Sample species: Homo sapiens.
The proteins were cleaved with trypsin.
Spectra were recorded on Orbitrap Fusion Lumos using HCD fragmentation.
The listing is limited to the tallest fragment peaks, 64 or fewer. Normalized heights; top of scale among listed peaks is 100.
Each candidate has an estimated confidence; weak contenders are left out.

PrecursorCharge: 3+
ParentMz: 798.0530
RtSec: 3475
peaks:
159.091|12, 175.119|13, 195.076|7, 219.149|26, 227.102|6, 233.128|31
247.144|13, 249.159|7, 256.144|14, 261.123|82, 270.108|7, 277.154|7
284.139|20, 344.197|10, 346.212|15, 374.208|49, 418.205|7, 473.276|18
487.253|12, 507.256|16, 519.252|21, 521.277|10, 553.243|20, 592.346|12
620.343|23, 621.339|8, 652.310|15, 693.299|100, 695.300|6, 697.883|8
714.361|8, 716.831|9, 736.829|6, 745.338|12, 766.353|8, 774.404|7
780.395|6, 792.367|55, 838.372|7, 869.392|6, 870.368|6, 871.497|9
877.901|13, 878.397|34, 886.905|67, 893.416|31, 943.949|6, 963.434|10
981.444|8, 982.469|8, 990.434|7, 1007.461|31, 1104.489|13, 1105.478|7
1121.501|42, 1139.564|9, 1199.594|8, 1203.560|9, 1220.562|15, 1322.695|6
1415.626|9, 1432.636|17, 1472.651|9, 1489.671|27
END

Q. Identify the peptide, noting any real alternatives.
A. VFPYIPWGPDVNNTVC[+71.0371]TNER
Assignment confidence: 90%

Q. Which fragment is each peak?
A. 159.091 (imm. W), 175.119 (y1), 219.149 (a2), 233.128 (int. PY-CO), 247.144 (b2), 249.159 (int. YI-CO), 256.144 (int. PW-CO), 261.123 (int. PY), 270.108 (int. GPD), 277.154 (int. YI), 284.139 (int. PW), 344.197 (b3), 374.208 (int. PYI), 418.205 (y3), 507.256 (b4), 519.252 (y4), 521.277 (int. FPYI), 553.243 (int. PWGPD), 592.346 (a5), 620.343 (b5), 652.310 (int. PWGPDV), 693.299 (y5), 714.361 (int. PYIPWG), 716.831 (y12++), 736.829 (y13-NH3++), 745.338 (y13++), 792.367 (y6), 838.372 (y14++), 877.901 (y15-H2O++), 878.397 (y15-NH3++), 886.905 (y15++), 893.416 (y7), 990.434 (y8-NH3), 1007.461 (y8), 1121.501 (y9), 1220.562 (y10), 1415.626 (y12-NH3), 1432.636 (y12), 1472.651 (y13-NH3), 1489.671 (y13)

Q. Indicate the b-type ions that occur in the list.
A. b2, b3, b4 and b5.